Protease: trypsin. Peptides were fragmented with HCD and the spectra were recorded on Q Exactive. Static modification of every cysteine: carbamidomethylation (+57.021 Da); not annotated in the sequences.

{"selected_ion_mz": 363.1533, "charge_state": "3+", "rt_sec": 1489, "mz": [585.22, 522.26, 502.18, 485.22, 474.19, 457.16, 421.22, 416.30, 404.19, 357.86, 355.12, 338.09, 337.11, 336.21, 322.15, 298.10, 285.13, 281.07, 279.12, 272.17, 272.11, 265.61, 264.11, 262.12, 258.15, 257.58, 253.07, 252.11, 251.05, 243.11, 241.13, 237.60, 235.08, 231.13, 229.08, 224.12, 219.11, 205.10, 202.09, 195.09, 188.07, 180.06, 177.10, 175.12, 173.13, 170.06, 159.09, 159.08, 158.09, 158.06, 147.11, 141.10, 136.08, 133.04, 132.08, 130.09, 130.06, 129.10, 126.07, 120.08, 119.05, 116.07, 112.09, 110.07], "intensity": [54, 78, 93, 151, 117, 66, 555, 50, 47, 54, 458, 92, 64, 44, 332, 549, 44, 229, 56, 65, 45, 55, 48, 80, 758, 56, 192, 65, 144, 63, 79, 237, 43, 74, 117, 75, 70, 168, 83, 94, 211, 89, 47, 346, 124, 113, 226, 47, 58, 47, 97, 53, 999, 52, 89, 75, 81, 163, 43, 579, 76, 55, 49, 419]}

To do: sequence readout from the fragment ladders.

In neutral form, the 3+ precursor at m/z 363.1533 has a mass of 1086.438 Da.

From a start of water plus a proton (19.018), the y ions read from the C-terminal end:
y1 175.12: +156.10 = R
y2 322.15: +147.03 = M(+15.99)
y3 485.22: +163.07 = Y
From the final y ion to the whole peptide (MH+): 602.23 = a stretch of undetermined residues

Series: b; read from: N-terminus; start: a proton (1.007):
b2 298.10: +297.09 = perhaps C(+57.02) + H (order unknown)
b3 355.12: +57.02 = G
b4 502.18: +147.06 = F

b 502.18 plus y 485.22 differs from the neutral mass plus two protons by 101.05 = T

These steps get as far as [gap 297.09]GFTYM[+15.9949]R, leaving the gaps open.

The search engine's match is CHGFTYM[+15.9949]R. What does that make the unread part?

Gap 297.09 -> C[+57.0215]H (297.090)
Total: 1086.438 Da calculated, 1086.438 Da from the precursor.

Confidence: 99%
Annotation: 175.12 = y1 +R | 322.15 = y2 +M[+15.9949] | 485.22 = y3 +Y | 243.11 = y3 2+ | 298.10 = b2 +CH | 355.12 = b3 +G | 502.18 = b4 +F | 457.16 = b7 2+ +TYM[+15.9949] | 158.09 = y1-NH3 | 258.15 = y2-CH4SO | 421.22 = y3-CH4SO | 522.26 = y4-CH4SO | 337.11 = b3-H2O | 585.22 = b5-H2O | 133.04 = a1 | 474.19 = a4 | 177.10 = int GF-CO | 195.09 = int HG | 205.10 = int GF | 110.07 = immonium H | 112.09 = immonium R-NH3 | 120.08 = immonium F | 136.08 = immonium Y